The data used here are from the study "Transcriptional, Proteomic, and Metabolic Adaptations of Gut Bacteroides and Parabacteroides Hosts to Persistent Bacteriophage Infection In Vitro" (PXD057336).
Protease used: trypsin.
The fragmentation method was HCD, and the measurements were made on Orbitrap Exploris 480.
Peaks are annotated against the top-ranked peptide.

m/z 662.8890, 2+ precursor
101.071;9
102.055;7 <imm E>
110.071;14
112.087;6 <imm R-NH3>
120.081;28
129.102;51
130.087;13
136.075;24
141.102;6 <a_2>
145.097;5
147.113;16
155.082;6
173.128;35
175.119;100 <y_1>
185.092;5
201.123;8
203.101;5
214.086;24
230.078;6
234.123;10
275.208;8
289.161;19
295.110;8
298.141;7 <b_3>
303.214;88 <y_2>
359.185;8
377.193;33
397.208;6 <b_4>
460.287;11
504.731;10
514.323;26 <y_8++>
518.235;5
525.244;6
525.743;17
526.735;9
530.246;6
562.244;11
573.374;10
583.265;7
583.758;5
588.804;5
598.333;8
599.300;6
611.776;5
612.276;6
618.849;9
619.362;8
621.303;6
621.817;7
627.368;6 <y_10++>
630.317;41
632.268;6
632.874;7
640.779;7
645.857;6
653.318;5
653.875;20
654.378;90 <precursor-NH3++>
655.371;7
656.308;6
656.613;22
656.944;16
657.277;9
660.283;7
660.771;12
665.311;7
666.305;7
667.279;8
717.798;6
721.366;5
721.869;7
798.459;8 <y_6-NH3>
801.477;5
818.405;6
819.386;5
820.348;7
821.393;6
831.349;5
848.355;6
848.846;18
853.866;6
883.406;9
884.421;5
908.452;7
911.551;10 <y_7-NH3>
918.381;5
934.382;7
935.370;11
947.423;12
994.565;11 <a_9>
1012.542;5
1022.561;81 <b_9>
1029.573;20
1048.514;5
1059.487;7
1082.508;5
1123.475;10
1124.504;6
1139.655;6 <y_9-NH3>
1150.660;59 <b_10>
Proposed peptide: APEVILRNEKR (0.95)
Formula: C57H101N19O17; Monoisotopic mass: 1323.7623 Da; Explained intensity: 37%; Bonds covered: 5 of 10; Measured neutral mass: 1323.763 Da; Residues whose order the peaks leave open: P2-E3, I5-E9